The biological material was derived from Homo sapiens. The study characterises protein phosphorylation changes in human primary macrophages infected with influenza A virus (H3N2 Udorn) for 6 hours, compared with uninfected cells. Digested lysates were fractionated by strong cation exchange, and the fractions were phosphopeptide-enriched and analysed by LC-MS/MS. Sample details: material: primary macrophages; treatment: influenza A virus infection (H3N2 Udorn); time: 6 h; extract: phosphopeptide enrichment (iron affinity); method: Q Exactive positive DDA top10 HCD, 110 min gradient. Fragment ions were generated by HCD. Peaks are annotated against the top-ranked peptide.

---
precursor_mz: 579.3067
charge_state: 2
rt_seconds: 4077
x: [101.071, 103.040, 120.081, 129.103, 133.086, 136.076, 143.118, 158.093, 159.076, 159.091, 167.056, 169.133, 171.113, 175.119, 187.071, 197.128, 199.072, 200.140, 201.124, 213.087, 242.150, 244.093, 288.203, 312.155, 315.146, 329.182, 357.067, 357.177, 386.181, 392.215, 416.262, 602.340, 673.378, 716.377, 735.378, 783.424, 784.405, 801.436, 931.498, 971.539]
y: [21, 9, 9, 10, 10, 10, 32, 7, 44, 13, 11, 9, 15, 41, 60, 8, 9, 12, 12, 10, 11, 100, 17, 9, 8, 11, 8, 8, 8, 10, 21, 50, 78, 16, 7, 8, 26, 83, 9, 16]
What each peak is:
ion	m/z
immonium Q	101.071
int(GL-CO)	143.118
y(1)-NH3	158.093
a(2)	159.076
immonium W	159.091
int(GL)	171.113
y(1)	175.119
b(2)	187.071
int(LQ)	242.150
b(3)	244.093
y(2)	288.203
int(WQ)	315.146
a(4)	329.182
b(4)	357.177
int(QAW)	386.181
y(3)	416.262
y(4)	602.340
y(5)	673.378
y(6)-NH3	784.405
y(6)	801.436
y(8)	971.539
Best candidate: DAGLQAWQLR (99%)
Formula: C51H80N16O15; Monoisotopic mass: 1156.5989 Da; Share of listed intensity explained: 78%; Bonds covered: 8 of 9; Protein match: Large ribosomal subunit protein mL52 (MRPL52, Q86TS9); Taxon: Homo sapiens; Precursor neutral mass: 1156.599 Da